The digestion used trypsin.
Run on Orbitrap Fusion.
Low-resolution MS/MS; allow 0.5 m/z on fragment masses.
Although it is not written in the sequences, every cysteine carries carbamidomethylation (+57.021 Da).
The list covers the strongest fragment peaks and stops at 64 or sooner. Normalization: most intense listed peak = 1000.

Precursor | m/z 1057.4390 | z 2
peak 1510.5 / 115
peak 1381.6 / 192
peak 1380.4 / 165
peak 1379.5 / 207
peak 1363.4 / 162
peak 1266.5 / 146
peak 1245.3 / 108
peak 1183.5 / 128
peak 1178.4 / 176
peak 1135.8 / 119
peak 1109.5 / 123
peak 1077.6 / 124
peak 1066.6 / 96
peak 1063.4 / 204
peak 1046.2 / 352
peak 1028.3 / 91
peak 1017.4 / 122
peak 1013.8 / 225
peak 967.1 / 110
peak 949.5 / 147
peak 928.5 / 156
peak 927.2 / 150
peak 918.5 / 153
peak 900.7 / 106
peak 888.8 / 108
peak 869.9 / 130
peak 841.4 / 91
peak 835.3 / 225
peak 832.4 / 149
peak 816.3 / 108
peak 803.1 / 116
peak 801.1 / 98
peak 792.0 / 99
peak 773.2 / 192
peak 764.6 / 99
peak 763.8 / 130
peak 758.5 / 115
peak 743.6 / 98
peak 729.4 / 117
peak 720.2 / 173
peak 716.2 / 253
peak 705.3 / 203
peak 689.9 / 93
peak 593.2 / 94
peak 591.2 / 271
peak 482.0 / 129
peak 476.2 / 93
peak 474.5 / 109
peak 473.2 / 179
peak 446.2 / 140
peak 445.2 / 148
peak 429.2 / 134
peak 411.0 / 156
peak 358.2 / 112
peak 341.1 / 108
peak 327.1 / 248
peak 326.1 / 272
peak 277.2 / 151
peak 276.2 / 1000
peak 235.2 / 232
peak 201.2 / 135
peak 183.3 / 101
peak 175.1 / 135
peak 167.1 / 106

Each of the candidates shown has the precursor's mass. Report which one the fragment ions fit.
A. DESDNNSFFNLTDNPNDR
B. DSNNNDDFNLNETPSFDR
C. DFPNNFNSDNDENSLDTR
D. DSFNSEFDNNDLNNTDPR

Chosen: C (DFPNNFNSDNDENSLDTR). Ion matches (b and y): 2 for A, 1 for B, 11 for C and 2 for D.

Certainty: 0.99
Ions assigned: 175.1 is y(1), 276.2 is y(2), 591.2 is y(5), 705.3 is y(6), 949.5 is y(8), 1063.4 is y(9), 1178.4 is y(10), 1379.5 is y(12), 763.8 is y(13)^2+, 832.4 is b(7)-17, 235.2 is a(2), 1381.6 is a(12), 1380.4 is y(12) isotope